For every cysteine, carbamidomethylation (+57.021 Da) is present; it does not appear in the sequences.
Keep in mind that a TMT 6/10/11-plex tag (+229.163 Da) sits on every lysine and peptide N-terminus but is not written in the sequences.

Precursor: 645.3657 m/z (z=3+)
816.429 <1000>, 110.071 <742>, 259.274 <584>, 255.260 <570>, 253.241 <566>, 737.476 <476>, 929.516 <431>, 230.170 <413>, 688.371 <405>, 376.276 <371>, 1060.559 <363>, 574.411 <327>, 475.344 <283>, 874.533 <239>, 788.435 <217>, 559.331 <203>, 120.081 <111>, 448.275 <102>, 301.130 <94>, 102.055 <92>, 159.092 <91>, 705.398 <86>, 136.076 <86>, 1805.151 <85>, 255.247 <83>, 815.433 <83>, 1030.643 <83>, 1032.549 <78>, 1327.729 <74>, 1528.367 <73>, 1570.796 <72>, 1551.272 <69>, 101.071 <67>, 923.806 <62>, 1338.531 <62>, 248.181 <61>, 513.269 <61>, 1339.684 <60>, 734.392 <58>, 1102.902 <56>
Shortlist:
1. VTEEQIMHYVVK (0.99)
Chemical formula: C82[13C]8H146N18[15N]2O24S; Monoisotopic mass: 1933.0749 Da; Error: +0.2 ppm; Precursor neutral mass: 1933.075 Da; Order taken from the database: V1-E3
Ions assigned: 816.429 (b5) | 110.071 (Imm-H) | 737.476 (y4) | 929.516 (b6) | 230.170 (whole tag) | 688.371 (b4) | 376.276 (y1) | 1060.559 (b7) | 574.411 (y3) | 475.344 (y2) | 874.533 (y5) | 788.435 (a5) | 559.331 (b3) | 301.130 (HY internal) | 102.055 (Imm-E) | 136.076 (Imm-Y) | 101.071 (Imm-Q)

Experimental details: This one is from Mytilus galloprovincialis. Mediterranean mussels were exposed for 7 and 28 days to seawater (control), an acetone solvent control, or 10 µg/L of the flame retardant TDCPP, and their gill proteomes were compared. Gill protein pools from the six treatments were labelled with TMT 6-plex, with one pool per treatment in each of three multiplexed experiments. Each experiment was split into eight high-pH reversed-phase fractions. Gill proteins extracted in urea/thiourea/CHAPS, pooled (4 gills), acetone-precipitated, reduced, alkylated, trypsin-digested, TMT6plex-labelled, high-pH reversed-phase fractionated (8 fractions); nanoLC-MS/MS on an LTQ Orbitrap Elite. Recorded for this sample: run type: fraction series; material: gills; mixed conditions: control, solvent control (acetone) and TDCPP 10 µg/L at 7 and 28 days; extract: high pH reversed-phase peptide fraction; fraction: fraction 5. The protein sample was treated with trypsin for digestion. Recorded on LTQ Orbitrap Elite.